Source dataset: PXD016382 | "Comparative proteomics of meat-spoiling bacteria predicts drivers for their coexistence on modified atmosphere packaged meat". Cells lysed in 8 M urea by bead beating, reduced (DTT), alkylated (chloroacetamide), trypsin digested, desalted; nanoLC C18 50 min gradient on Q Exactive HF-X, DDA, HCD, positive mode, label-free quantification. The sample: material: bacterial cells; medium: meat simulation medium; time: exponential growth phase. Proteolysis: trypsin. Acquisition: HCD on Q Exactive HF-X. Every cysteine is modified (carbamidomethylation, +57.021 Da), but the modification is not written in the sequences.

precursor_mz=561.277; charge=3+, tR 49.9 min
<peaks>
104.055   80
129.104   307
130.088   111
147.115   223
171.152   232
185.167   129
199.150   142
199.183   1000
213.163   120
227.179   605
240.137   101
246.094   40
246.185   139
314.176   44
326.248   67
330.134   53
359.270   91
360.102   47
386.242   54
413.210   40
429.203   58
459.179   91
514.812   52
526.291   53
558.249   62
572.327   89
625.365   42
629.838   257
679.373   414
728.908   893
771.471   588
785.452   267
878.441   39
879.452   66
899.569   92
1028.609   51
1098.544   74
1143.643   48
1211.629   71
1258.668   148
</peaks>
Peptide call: unknown